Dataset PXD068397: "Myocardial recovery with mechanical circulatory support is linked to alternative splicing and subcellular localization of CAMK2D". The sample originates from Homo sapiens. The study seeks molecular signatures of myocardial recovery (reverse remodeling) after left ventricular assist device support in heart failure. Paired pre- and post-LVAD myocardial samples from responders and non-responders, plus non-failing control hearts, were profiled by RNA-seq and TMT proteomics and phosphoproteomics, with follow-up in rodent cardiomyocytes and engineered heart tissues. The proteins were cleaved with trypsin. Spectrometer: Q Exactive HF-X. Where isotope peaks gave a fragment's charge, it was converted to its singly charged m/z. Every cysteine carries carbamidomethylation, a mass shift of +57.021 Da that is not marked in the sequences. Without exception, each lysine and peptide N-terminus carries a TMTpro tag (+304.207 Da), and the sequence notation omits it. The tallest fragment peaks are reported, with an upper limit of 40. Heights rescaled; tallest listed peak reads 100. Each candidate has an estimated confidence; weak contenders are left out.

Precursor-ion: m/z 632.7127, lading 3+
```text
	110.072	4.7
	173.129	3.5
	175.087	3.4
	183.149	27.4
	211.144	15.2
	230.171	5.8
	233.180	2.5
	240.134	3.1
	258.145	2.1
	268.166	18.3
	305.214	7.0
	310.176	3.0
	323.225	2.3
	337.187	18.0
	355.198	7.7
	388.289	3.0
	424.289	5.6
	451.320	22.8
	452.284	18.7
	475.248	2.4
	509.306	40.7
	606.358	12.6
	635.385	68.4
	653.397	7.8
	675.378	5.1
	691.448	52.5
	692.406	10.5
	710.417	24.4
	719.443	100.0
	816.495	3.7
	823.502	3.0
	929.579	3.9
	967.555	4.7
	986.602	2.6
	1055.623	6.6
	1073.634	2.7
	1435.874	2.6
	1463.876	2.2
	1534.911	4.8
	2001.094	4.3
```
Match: FGPIPLGSLGW[+15.9949]K
Conf.: 0.90
Modifications: oxidation on W11
Formula: C79[13C]14H144N16[15N]4O21
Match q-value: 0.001
Species: Homo sapiens
Measured neutral mass: 1895.116 Da
Interpreted peaks:
719.44: b(4)
635.39: y(2)-H2O
691.45: a(4)
509.31: b(2)
183.15: int. PI-CO
710.42: y(3)
451.32: y(1)
452.28: b(1)
268.17: int. GPI
211.14: int. PI
606.36: b(3)
692.41: y(3)-H2O
653.40: y(2)
355.20: int. PLGS
305.21: cleaved tag
1055.62: b(8)-H2O
424.29: a(1)
967.56: y(6)
929.58: b(6)
816.50: b(5)
240.13: int. LGS-H2O
823.50: y(4)
1073.63: b(8)
986.60: b(7)
258.15: int. LGS